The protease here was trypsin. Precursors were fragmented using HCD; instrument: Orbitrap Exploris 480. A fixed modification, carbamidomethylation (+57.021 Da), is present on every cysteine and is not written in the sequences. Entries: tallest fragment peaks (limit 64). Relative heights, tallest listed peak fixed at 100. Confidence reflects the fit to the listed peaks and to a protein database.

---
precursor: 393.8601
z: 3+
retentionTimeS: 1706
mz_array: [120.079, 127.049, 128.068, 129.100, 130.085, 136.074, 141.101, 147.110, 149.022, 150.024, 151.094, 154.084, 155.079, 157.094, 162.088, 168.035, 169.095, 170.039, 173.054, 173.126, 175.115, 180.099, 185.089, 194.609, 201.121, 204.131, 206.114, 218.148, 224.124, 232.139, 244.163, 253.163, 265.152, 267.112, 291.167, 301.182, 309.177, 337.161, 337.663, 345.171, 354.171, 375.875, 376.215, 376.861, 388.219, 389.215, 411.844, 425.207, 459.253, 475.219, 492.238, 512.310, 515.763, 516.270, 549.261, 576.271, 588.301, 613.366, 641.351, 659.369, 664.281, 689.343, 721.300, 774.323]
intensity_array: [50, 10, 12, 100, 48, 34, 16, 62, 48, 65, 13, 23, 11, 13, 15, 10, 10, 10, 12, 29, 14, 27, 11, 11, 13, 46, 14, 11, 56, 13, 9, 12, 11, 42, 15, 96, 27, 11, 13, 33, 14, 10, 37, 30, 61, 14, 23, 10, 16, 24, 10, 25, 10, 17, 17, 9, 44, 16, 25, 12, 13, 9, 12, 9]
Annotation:
147.110	y1
204.131	y2
301.182	y3
151.094	y3(2+)
194.609	y4(2+)
459.253	y5
516.270	y6
345.171	b3
492.238	b4
549.261	b5
664.281	b6
721.300	b7
129.100	y1-H2O
130.085	y1-NH3
774.323	b8-H2O
120.079	immonium F
ID: KTDFGDGASPGK, very high
Formula: C50H78N14O19
Calculated monoisotopic mass: 1178.5568 Da
Explained intensity: 36%
Cleavages seen: 9 of 11
Measured neutral mass: 1178.558 Da